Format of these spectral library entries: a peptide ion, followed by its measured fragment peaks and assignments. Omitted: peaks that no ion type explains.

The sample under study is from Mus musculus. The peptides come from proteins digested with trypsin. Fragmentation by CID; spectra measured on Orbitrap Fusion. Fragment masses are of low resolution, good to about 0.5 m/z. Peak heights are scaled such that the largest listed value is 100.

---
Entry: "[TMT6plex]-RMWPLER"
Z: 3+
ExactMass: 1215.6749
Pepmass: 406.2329
mz_values: [175.16, 193.84, 304.26, 400.40, 417.39, 457.46, 514.43, 517.41, 521.92, 700.56]
intensity_values: [20, 16, 10, 35, 10, 26, 40, 9, 100, 10]
ann: ["y1", "b1++", "y2", "precursor-H2O+++", "y3", "b5++", "y4", "b2", "b6++", "y5"]
Chance of being right: 98%

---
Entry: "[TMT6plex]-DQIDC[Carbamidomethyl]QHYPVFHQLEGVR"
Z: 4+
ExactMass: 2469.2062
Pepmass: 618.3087
mz_values: [317.38, 460.36, 493.41, 563.94, 573.46, 574.49, 586.46, 590.75, 633.60, 645.50, 671.16, 673.16, 684.54, 701.53, 702.52, 714.30, 741.58, 743.47, 816.76, 838.68, 885.80, 989.62]
intensity_values: [18, 34, 17, 62, 41, 13, 25, 77, 67, 54, 13, 34, 13, 97, 12, 23, 22, 32, 100, 14, 44, 23]
ann: ["a1", "y4", "y8++", "b7++", "y5", "y5 M+1", "b3", "y14+++ or b12+++", "b13+++", "b8++", "b14+++", "y11++", "b4-NH3 or y6-NH3", "y6", "y6 M+1", "b15+++", "y12++", "b10++", "b11++", "y7", "y14++ or b12++", "b6"]
Chance of being right: 99%